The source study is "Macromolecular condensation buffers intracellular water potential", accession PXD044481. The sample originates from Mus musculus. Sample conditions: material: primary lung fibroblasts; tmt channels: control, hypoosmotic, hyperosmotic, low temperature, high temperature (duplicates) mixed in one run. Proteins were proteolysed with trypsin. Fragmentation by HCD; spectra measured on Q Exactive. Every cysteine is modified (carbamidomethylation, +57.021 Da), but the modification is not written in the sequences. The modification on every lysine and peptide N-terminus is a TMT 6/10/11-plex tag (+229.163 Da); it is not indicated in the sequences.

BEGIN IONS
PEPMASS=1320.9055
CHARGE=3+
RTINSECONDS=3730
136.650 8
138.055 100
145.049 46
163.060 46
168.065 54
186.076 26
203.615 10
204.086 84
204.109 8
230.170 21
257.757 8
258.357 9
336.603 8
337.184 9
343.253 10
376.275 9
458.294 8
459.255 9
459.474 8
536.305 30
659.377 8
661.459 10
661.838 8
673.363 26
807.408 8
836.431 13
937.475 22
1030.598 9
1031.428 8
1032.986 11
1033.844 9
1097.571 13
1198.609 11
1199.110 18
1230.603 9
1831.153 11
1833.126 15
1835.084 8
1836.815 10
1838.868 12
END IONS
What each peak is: nothing assigned
Candidates, best first: not identified
Measured neutral mass: 3959.695 Da